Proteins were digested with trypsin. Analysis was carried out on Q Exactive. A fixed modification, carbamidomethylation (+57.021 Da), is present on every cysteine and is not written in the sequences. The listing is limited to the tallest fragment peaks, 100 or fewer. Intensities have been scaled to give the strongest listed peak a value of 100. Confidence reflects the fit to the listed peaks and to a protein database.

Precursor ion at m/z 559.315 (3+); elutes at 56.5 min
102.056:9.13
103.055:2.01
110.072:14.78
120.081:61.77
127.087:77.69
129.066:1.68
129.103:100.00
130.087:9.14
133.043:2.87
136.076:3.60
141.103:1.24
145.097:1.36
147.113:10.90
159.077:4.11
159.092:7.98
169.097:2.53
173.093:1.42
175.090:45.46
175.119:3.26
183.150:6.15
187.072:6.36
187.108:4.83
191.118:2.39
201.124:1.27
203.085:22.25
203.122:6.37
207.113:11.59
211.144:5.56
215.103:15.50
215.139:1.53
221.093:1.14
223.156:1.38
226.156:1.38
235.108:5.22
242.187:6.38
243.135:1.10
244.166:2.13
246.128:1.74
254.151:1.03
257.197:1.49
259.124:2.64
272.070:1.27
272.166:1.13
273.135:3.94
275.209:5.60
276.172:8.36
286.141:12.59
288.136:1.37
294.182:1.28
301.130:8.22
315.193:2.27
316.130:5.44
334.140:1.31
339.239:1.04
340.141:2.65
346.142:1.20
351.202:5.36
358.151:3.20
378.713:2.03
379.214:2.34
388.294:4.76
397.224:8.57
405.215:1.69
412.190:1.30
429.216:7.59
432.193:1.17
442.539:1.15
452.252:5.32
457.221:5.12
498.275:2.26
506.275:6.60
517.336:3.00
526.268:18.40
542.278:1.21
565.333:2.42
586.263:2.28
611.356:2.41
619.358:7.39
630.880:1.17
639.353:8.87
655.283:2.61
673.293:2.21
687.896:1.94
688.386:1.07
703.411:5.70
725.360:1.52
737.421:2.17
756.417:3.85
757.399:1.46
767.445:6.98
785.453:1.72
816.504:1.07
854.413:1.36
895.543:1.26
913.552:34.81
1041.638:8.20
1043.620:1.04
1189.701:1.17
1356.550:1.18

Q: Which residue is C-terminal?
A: Lysine, written K.

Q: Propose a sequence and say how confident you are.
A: AMVDAFKPIWELKK [99%]

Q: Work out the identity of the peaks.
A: 147.113 = y1; 275.209 = y2; 388.294 = y3; 517.336 = y4; 703.411 = y5; 816.504 = y6; 913.552 = y7; 1041.638 = y8; 687.896 = y11^2; 737.421 = y12^2; 203.085 = b2; 129.103 = y1-18; 130.087 = y1-17; 257.197 = y2-18; 895.543 = y7-18; 756.417 = b13-18^2; 175.090 = a2; 286.141 = int VDA; 334.140 = int DAF; 339.239 = int KPI; 346.142 = int MVD; 397.224 = int PIW; 429.216 = int IWE; 526.268 = int PIWE; 639.353 = int PIWEL; 767.445 = int PIWELK; 102.056 = E immonium; 120.081 = F immonium; 159.092 = W immonium
Looks chimeric with: HYGVESFECLTGFK [z=3] - 294.182 = y2; 301.130 = b2; 351.202 = y3; 358.151 = b3; 452.252 = y4; 457.221 = b4; 565.333 = y5; 586.263 = b5; 673.293 = b6; 854.413 = y7